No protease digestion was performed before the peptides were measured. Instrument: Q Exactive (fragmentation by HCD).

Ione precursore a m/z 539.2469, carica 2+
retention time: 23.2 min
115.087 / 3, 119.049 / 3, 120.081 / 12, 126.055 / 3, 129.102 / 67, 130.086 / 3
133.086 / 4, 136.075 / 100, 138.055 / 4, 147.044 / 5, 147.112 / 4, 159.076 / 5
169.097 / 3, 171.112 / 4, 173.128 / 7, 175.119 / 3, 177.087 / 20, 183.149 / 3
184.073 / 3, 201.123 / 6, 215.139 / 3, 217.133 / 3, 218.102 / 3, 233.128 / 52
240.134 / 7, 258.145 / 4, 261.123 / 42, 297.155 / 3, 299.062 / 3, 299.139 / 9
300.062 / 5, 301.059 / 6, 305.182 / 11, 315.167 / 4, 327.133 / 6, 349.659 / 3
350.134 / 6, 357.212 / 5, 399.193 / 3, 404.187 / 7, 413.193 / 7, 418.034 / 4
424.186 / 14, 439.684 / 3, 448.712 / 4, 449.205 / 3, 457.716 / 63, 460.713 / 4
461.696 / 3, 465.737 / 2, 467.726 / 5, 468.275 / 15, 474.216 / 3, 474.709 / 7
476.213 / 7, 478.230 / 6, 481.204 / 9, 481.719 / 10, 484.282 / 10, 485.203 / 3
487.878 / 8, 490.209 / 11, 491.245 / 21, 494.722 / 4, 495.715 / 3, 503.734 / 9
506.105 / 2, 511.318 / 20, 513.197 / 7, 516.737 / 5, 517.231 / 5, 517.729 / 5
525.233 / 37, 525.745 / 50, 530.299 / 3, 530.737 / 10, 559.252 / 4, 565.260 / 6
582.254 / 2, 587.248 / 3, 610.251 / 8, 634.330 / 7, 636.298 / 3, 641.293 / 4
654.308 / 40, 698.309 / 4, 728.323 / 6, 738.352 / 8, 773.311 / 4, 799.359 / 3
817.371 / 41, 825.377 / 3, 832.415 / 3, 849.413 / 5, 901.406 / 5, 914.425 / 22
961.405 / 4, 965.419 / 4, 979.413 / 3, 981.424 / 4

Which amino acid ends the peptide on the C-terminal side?
Alanine, written A.

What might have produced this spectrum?
YPYYGEKSA
Probability correct: 99%
Also possible: none close

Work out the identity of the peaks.
136.075 → imm. Y
457.716 → y8^2
233.128 → a2
261.123 → b2
817.371 → y7
654.308 → y6
914.425 → y8
491.245 → y5
177.087 → y2
424.186 → b3
305.182 → y3
530.737 → p-17^2
481.204 → internal PYYG
299.139 → internal YY-28
610.251 → internal PYYGE
513.197 → internal YYGE
240.134 → internal EK-18
350.134 → internal YGE
327.133 → internal YY
478.230 → internal YGEK
159.076 → y2-18
901.406 → b7
773.311 → b6
258.145 → internal EK
448.712 → y8-18^2
315.167 → internal GEK
559.252 → a4
494.722 → b8^2
449.205 → y8-17^2
587.248 → b4
297.155 → internal GEK-18
636.298 → y6-18
799.359 → y7-18
474.216 → y5-17

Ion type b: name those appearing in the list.
b2, b3, b4, b6, b7 and b8.

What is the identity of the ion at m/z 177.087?
m/z 177.087, ion y2, the last 2 residues (SA), charge 1+.